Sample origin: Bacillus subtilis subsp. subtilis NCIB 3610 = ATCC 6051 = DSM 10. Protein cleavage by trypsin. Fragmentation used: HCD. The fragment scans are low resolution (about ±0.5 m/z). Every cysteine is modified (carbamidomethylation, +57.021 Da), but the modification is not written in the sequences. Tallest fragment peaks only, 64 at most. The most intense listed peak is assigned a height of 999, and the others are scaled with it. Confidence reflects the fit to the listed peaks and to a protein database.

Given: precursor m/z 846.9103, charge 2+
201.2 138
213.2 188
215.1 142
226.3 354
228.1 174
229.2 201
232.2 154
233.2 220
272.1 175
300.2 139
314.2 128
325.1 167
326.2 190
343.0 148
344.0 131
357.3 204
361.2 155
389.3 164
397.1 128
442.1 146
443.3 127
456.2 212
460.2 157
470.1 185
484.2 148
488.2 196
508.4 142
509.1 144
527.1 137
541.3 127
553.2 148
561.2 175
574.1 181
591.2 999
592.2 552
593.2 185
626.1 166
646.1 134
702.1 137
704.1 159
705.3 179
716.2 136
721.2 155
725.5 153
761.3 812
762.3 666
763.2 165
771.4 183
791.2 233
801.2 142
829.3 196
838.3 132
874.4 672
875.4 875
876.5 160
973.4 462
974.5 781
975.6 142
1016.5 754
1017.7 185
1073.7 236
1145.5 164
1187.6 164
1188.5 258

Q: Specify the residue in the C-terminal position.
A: Arginine (R)

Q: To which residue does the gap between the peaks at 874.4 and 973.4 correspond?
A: The gap amounts to 99.0; the matching residue is valine (V) at residue mass 99.1.

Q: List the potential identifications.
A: MTGSEDVVLGLPMMGR
Confidence: 99%
Not ruled out: none

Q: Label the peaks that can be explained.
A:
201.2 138 ?
213.2 188 ?
215.1 142 b2-H2O or y2-NH3
226.3 354 ?
228.1 174 ?
229.2 201 ?
232.2 154 y2
233.2 220 ?
272.1 175 b3-H2O
300.2 139 ?
314.2 128 ?
325.1 167 ?
326.2 190 ?
343.0 148 ?
344.0 131 ?
357.3 204 ?
361.2 155 ?
389.3 164 ?
397.1 128 ?
442.1 146 ?
443.3 127 ?
456.2 212 ?
460.2 157 ?
470.1 185 ?
484.2 148 ?
488.2 196 ?
508.4 142 ?
509.1 144 ?
527.1 137 ?
541.3 127 ?
553.2 148 ?
561.2 175 ?
574.1 181 ?
591.2 999 y5
592.2 552 ?
593.2 185 ?
626.1 166 ?
646.1 134 ?
702.1 137 ?
704.1 159 ?
705.3 179 ?
716.2 136 ?
721.2 155 ?
725.5 153 ?
761.3 812 y7
762.3 666 ?
763.2 165 ?
771.4 183 ?
791.2 233 ?
801.2 142 b8-H2O
829.3 196 ?
838.3 132 ?
874.4 672 y8
875.4 875 ?
876.5 160 ?
973.4 462 y9
974.5 781 ?
975.6 142 ?
1016.5 754 ?
1017.7 185 ?
1073.7 236 ?
1145.5 164 ?
1187.6 164 y11
1188.5 258 ?

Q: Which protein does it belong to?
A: Dimodular nonribosomal peptide synthase (dhbF, P45745), residues 264 to 279.

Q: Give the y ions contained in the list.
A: y2, y5, y7, y8, y9 and y11.